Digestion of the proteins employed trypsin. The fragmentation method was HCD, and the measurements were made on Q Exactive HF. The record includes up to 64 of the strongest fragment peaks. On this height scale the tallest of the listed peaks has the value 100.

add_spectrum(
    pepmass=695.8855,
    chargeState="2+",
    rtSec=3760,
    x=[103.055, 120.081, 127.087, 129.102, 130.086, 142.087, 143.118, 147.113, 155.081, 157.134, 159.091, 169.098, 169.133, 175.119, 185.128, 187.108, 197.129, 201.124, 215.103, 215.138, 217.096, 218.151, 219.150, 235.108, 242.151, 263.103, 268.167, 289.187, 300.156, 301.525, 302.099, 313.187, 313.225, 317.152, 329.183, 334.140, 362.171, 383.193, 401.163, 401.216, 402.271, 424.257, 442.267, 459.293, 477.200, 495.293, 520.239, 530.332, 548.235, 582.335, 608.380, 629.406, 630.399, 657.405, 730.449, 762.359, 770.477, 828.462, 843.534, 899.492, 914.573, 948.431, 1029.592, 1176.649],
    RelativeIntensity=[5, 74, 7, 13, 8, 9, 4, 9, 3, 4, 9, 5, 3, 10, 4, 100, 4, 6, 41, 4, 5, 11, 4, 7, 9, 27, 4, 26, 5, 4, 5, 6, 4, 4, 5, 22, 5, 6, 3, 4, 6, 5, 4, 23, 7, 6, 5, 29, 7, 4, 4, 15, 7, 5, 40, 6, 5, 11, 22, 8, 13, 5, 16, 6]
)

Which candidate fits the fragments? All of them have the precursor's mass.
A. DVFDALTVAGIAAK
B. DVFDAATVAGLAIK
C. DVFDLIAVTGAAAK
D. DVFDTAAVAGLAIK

Answer: A (DVFDALTVAGIAAK). For the b and y ions, the match counts are 17 for A, 9 for B, 9 for C and 7 for D.

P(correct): 99%
Ions assigned: immonium F 120.08 | y1-H2O 129.10 | y1-NH3 130.09 | y1 147.11 | AL-CO internal 157.13 | AL internal 185.13 | a2 187.11 | LT-H2O internal 197.13 | y2-NH3 201.12 | b2 215.10 | LT internal 215.14 | y2 218.15 | FD-CO internal 235.11 | AGI internal 242.15 | FD internal 263.10 | y3 289.19 | DAL internal 300.16 | AGIA internal 313.19 | TVAG internal 329.18 | FDA internal 334.14 | b3 362.17 | y4 402.27 | y5-NH3 442.27 | y5 459.29 | b4 477.20 | a5 520.24 | y6 530.33 | b5 548.24 | y7 629.41 | y8 730.45 | b7 762.36 | y9 843.53 | y10 914.57 | y11 1029.59 | y12 1176.65